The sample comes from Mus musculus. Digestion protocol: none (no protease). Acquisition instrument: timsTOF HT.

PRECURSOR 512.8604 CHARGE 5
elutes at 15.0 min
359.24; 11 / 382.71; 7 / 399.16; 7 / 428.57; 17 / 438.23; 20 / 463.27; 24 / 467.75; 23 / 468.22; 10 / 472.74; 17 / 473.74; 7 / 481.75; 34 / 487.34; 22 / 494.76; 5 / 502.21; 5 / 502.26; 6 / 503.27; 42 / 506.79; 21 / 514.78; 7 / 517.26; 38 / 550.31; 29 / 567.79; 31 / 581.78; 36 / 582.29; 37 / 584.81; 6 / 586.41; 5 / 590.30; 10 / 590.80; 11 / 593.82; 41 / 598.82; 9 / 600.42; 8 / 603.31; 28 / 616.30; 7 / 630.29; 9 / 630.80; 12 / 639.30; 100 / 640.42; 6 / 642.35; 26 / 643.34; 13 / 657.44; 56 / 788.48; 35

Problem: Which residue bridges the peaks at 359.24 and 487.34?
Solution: Observed 128.10, residue mass 128.09, matched to lysine (K).

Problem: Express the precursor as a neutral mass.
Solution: With 1.00728 as the proton mass, (m/z − 1.00728) × 5 = 2559.266 Da.

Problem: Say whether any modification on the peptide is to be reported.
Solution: Negative.

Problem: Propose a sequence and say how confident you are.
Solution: ARERFSQSAEDPSSSHMGIKIRA
Conf.: 99%

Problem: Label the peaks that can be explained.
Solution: y3 (359.24), y4 (487.34), y5 (600.42), y6 (657.44), y7 (788.48), y8^2+ (463.27), y9^2+ (506.79), y10^2+ (550.31), y11^2+ (593.82), y12^2+ (642.35), y12^3+ (428.57), b7^2+ (438.23), b8^2+ (481.75), b9^2+ (517.26), b10^2+ (581.78), b11^2+ (639.30), y6-17 (640.42), y11-18^2+ (584.81), b8-18^2+ (472.74), b11-18^2+ (630.29), internal SSSH (399.16), b10^2+ 13C (582.29), b11-18^2+ 13C (630.80)

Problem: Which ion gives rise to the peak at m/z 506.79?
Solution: The ion observed at m/z 506.79 is y9^2+. It represents the last 9 residues (SHMGIKIRA), charge 2+.

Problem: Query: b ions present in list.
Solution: b7, b8, b9, b10 and b11.

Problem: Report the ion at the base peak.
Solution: You are looking at b11^2+ at m/z 639.30, which corresponds to the first 11 residues (ARERFSQSAED), charge 2+.

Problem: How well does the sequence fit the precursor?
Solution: Expected m/z 512.8595; deviation +1.7 ppm.